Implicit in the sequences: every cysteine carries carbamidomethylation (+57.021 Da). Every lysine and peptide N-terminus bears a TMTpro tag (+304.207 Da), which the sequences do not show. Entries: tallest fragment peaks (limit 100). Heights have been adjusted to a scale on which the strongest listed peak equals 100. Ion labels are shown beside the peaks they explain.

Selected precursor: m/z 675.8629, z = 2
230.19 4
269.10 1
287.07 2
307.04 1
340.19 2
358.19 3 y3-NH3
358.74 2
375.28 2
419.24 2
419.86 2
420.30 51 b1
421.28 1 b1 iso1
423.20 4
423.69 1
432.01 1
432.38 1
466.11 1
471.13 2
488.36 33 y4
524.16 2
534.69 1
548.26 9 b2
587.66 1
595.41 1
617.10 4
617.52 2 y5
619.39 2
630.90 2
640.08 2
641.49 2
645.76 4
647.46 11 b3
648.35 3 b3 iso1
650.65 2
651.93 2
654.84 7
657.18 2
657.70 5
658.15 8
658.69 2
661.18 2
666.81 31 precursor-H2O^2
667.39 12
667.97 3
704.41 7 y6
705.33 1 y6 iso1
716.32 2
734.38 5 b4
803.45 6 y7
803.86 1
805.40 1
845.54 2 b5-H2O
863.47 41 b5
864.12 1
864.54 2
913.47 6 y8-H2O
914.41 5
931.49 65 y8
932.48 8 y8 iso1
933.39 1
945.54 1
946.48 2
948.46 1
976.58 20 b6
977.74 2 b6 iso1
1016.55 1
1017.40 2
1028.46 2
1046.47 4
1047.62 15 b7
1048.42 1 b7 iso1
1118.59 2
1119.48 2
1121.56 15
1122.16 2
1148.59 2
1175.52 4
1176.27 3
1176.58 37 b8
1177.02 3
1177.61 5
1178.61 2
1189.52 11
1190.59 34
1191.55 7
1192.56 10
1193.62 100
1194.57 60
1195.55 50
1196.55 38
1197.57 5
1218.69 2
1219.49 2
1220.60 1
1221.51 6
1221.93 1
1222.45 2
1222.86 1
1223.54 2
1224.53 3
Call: DQVSELAER (0.99)
Theoretical neutral mass: 1349.7111 Da; Mass error: +0.1 ppm; Cleavages seen: 8 of 8; Source protein: Putative isobutyryl-CoA mutase, chain B (KY5_5538, A0A291QGA9); Measured neutral mass: 1349.711 Da

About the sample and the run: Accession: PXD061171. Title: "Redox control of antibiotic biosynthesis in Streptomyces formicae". The sample analysed here came from Streptomyces formicae. Sample details: material: whole-cell biomass; medium: SFM agar; time: 5 days growth. Proteins were cut into peptides with trypsin. Mass spectrometer Orbitrap Eclipse, fragmentation CID. MS2 resolution: low (0.5 m/z tolerance).